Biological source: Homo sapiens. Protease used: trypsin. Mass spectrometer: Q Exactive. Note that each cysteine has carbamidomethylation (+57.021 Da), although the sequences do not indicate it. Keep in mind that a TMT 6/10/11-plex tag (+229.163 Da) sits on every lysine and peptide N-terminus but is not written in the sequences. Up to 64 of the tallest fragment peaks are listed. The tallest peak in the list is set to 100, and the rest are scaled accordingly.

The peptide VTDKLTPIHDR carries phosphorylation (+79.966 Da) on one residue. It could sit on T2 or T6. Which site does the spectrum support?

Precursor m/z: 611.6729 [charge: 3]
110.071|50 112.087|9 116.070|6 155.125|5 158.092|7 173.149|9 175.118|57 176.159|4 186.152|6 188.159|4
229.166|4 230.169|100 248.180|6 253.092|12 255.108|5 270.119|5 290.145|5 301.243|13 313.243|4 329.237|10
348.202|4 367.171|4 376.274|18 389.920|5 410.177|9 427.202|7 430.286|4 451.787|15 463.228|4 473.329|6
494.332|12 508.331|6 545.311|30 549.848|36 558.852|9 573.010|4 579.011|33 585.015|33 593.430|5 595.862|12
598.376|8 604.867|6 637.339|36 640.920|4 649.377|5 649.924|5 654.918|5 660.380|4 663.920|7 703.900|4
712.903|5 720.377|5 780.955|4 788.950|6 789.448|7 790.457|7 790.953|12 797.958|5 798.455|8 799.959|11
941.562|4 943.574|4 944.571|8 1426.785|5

It sits on T6: VTDKLT(ph)PIHDR. Compatible with b4++ at 451.787, b5++ at 508.331 and b3 at 545.311: T6. Not compatible: T2.

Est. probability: 0.99
Identified fragments: 230.169 = intact tag, 175.118 = y1, 110.071 = imm(H), 549.848 = b6-H3PO4++, 637.339 = y5, 579.011 = parent-H3PO4+++, 545.311 = b3, 451.787 = b4++, 301.243 = a1, 595.862 = y8-H3PO4++, 253.092 = int. HD, 329.237 = b1, 112.087 = imm(R-NH3), 410.177 = y3-NH3, 598.376 = b7-H3PO4++, 158.092 = y1-NH3, 427.202 = y3, 508.331 = b5++, 654.918 = b8-H3PO4++, 720.377 = y6-H3PO4, 290.145 = y2, 463.228 = int. PIHD, 348.202 = int. PIH, 703.900 = b8++, 430.286 = b2, 780.955 = b10-H3PO4++